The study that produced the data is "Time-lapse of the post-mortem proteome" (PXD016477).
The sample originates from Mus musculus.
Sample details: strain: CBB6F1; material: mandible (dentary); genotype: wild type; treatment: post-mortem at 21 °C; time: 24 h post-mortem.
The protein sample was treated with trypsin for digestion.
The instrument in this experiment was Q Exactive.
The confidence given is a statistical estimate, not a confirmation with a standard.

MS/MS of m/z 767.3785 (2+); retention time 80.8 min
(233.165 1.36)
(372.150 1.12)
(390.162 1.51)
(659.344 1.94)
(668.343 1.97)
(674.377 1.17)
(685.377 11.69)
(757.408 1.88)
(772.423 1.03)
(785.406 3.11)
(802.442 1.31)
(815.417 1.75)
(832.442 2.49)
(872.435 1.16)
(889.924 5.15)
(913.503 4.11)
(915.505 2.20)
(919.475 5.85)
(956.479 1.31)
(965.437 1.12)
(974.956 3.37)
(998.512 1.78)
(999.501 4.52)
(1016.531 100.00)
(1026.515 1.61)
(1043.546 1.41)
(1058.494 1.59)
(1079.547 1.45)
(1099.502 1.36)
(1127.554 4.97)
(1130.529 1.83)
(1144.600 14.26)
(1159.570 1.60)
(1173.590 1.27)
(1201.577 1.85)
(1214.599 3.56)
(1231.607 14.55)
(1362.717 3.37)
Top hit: SSQSQPSFPWQVR (near certain)
Modifications: none | Formula: C68H100N20O21 | Calculated monoisotopic mass: 1532.7372 Da | Error: +3.4 ppm | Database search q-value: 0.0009 | Source protein: Vitamin K-dependent protein Z (Proz, Q9CQW3) | Location: 186-198
Peak annotations:
372.150  b4-H2O
390.162  b4
668.343  y5-NH3
685.377  y5
815.417  y6-NH3
832.442  y6
919.475  y7
998.512  y8-H2O
999.501  y8-NH3
1016.531  y8
1127.554  y9-NH3
1144.600  y9
1214.599  y10-NH3
1231.607  y10